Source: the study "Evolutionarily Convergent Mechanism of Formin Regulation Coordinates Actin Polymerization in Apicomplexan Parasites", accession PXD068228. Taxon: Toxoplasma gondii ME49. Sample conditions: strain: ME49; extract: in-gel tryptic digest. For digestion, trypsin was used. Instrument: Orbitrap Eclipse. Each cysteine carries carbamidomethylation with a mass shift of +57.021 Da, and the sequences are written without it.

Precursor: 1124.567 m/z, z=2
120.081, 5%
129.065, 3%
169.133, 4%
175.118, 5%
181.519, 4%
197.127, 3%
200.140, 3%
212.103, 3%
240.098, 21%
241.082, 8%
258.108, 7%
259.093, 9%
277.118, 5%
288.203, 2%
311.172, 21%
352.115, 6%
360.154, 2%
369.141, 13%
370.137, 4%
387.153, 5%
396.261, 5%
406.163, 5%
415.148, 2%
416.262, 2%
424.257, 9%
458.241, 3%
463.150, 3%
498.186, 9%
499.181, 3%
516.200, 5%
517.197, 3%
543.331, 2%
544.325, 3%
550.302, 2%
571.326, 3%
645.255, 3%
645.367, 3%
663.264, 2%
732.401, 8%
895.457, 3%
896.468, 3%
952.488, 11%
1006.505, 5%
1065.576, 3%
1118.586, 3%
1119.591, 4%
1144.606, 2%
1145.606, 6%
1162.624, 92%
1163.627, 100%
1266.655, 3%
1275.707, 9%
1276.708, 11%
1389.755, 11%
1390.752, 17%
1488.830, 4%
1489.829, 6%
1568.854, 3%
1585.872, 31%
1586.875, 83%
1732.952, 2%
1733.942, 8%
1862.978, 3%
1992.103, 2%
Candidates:
  EQEEFPVNIPLGYSTQQLR [secure]
Mods: none
Matched intensity: 75%
Backbone bonds with an ion: 17 of 18
Residues whose order the peaks leave open: E1-Q2
Peaks accounted for: {"Imm-F": 120.081, "internal PV-CO": 169.133, "y1": 175.118, "internal PV": 197.127, "b2-H2O": 240.098, "b2-NH3": 241.082, "b2": 258.108, "internal EE": 259.093, "internal EF": 277.118, "y2": 288.203, "internal PVN": 311.172, "b3-H2O": 369.141, "b3": 387.153, "internal EEF": 406.163, "y3": 416.262, "internal PVNI": 424.257, "internal FPVN": 458.241, "b4-H2O": 498.186, "b4": 516.200, "y4": 544.325, "b5-H2O": 645.255, "y5": 645.367, "b5": 663.264, "y6": 732.401, "y7": 895.457, "y8": 952.488, "y9": 1065.576, "y10-H2O": 1144.606, "y10-NH3": 1145.606, "y10": 1162.624, "y10 isotope": 1163.627, "y11": 1275.707, "y11 isotope": 1276.708, "y12": 1389.755, "y12 isotope": 1390.752, "y13": 1488.830, "y13 isotope": 1489.829, "y14-NH3": 1568.854, "y14": 1585.872, "y15": 1732.952}